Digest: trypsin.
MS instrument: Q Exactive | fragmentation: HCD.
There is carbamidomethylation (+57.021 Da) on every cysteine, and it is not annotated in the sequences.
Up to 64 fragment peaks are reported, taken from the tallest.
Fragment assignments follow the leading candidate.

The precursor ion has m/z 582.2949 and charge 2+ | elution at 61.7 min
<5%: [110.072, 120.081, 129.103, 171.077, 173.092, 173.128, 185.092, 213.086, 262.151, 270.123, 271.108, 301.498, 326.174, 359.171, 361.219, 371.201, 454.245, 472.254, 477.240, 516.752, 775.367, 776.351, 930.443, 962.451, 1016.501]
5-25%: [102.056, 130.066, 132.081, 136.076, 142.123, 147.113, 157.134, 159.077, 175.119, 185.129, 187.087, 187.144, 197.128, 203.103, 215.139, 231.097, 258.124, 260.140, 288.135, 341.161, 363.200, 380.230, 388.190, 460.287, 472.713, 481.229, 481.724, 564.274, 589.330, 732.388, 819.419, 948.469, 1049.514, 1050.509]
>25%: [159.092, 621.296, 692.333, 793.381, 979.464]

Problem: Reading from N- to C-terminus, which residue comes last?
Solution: That is arginine (R).

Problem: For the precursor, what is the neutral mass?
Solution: Result 1162.575 Da; calc: (m/z − 1.00728) × 2.

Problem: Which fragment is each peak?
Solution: 157.134 = a2; 159.092 = immonium W; 173.092 = internal TA; 175.119 = y1; 185.129 = b2; 258.124 = internal AW; 260.140 = internal WT-CO; 270.123 = internal WT-H2O; 288.135 = internal WT; 341.161 = internal AWT-H2O; 359.171 = internal AWT; 363.200 = y3; 388.190 = y8-H2O²⁺; 454.245 = b4-H2O; 472.254 = b4; 477.240 = y4; 481.229 = y9-H2O²⁺; 481.724 = y9-NH3²⁺; 516.752 = y10-H2O²⁺; 564.274 = y5; 621.296 = y6; 692.333 = y7; 775.367 = y8-H2O; 776.351 = y8-NH3; 793.381 = y8; 979.464 = y9; 1050.509 = y10

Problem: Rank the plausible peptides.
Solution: LAWTAGSNSTR (99%)

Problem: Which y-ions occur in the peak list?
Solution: y1, y3, y4, y5, y6, y7, y8, y9 and y10.

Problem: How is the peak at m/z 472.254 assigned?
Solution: m/z 472.254: b4, the first 4 residues (LAWT), charge 1+.

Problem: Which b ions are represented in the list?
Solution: b2 and b4.

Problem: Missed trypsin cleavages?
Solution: It has none.